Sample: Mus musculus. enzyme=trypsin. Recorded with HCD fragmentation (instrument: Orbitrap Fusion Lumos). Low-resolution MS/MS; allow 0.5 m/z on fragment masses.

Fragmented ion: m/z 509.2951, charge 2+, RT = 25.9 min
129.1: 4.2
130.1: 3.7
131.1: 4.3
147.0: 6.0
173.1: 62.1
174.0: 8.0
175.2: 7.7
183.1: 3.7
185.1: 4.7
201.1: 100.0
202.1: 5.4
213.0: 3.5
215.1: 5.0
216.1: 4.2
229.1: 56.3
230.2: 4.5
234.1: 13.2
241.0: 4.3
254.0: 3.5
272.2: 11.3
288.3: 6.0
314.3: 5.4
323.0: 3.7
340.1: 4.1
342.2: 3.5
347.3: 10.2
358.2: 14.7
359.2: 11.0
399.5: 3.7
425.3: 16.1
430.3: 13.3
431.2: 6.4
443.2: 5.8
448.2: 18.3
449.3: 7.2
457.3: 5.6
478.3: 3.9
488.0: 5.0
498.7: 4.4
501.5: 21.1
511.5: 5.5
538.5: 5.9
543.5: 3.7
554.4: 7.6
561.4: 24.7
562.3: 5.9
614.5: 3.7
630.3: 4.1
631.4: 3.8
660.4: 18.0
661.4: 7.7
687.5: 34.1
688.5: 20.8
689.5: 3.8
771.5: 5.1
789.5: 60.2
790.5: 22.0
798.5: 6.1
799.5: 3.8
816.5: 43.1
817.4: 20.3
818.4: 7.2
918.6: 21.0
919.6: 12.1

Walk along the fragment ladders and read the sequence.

A precursor at m/z 509.2951 with charge 2+ means a neutral mass of 1016.576 Da.

The y ions, taken from the C-terminus, build up from water plus a proton (19.018):
y1 147.0: +128.0 = K/Q
y2 234.1: +87.1 = S
y3 347.3: +113.2 = L/I
y4 448.2: +100.9 = T
y5 561.4: +113.2 = L/I
y6 660.4: +99.0 = V
y7 789.5: +129.1 = E
y8 918.6: +129.1 = E
Delta (MH+ - last y): 99.0 = V

b series from the N-terminal end, starting value H+ (1.007):
b2 229.1: +228.1 = a mass that would fit D + L/I, or E + V, or M + P, or N + N
b3 358.2: +129.1 = E
b4 457.3: +99.1 = V

We match the spectrum to VEEVITISK, calculated mass 1016.575 Da. Telling L from I or K from Q takes more than these masses.

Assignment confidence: near certain, 99%
Explained peaks: 129.1 is y(1)-18; 147.0 is y(1); 201.1 is a(2); 229.1 is b(2); 234.1 is y(2); 272.2 is y(5)-18^2; 340.1 is b(3)-18; 347.3 is y(3); 358.2 is b(3); 430.3 is y(4)-18; 448.2 is y(4); 449.3 is y(4) iso1; 457.3 is b(4); 561.4 is y(5); 562.3 is y(5) iso1; 660.4 is y(6); 661.4 is y(6) iso1; 771.5 is y(7)-18; 789.5 is y(7); 790.5 is y(7) iso1; 918.6 is y(8); 919.6 is y(8) iso1